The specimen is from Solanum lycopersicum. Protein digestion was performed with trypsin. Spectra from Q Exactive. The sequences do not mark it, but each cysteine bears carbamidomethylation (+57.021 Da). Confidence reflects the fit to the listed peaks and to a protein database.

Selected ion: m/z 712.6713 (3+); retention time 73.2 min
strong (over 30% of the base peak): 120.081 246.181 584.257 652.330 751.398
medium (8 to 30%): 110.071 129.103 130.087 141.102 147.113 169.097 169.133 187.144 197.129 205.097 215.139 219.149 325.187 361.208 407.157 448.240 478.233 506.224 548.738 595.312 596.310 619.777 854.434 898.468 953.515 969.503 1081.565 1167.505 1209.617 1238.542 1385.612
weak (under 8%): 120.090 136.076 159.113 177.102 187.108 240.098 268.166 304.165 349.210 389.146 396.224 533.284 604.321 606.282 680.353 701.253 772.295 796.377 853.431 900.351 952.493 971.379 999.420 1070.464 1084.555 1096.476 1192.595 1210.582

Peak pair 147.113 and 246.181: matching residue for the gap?
Delta = 99.068; match: valine (V) (residue mass 99.068).

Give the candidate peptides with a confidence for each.
APVQAHFGEDDAFVGFSDVK
Estimated confidence: 99%
Could also be: none

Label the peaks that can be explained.
110.071 (immonium H), 120.081 (immonium F), 129.103 (y1-H2O), 130.087 (y1-NH3), 141.102 (a2), 147.113 (y1), 169.097 (b2), 169.133 (internal-PV-CO), 177.102 (internal-FG-CO), 197.129 (internal-PV), 205.097 (internal-FG), 246.181 (y2), 268.166 (b3), 304.165 (internal-FVG), 325.187 (internal-PVQ), 361.208 (y3), 396.224 (b4), 407.157 (internal-GFSD), 448.240 (y4), 533.284 (internal-PVQAH), 584.257 (b11^2+), 595.312 (y5), 604.321 (b6), 619.777 (b12^2+), 652.330 (y6), 680.353 (internal-PVQAHF), 898.468 (y8), 969.503 (y9), 1167.505 (b11), 1238.542 (b12), 1385.612 (b13)

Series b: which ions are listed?
b2, b3, b4, b6, b11, b12 and b13.